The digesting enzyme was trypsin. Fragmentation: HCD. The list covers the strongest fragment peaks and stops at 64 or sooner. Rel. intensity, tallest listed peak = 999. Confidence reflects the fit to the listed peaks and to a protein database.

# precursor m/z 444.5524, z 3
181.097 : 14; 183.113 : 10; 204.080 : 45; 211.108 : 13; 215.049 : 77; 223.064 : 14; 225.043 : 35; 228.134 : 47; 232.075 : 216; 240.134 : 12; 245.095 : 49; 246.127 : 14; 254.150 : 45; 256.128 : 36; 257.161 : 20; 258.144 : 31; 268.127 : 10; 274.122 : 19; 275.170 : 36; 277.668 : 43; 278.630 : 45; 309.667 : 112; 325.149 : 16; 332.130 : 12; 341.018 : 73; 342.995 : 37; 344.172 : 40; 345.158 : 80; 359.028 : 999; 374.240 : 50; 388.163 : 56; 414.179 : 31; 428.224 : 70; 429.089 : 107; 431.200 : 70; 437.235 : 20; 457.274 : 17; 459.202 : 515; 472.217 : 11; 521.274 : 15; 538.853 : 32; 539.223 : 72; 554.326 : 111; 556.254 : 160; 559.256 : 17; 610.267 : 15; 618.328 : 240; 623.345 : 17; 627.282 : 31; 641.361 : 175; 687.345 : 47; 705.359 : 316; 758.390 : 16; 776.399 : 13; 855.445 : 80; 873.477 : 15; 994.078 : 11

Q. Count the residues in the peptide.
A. It contains 12 residues.

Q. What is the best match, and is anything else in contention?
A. AC(cam)LNPASPM(ox)VQK [near certain, 99%]

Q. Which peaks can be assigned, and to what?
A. a2 at 204.080; internal LN at 228.134; b2 at 232.075; internal PM(ox) at 245.095; internal C(cam)L-CO at 246.127; internal PAS at 256.128; y2-H2O at 257.161; y2-NH3 at 258.144; internal C(cam)L at 274.122; y2 at 275.170; y5-CH4SO++ at 277.668; y5++ at 309.667; internal SPM(ox) at 332.130; b3 at 345.158; y3 at 374.240; internal C(cam)LN at 388.163; y8-H2O++ at 428.224; y4-CH4SO at 457.274; b4 at 459.202; y4 at 521.274; b5-NH3 at 539.223; y5-CH4SO at 554.326; b5 at 556.254; b6-NH3 at 610.267; y5 at 618.328; y6-CH4SO at 641.361; y6-H2O at 687.345; y6 at 705.359; y7-H2O at 758.390; y7 at 776.399; y8-H2O at 855.445

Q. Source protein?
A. C-X-C motif chemokine 3 (CXCL3, P19876), residues 84 to 95.

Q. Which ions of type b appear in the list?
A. b2, b3, b4 and b5.

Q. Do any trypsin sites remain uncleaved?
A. Zero missed sites.

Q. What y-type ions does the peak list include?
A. y2, y3, y4, y5, y6 and y7.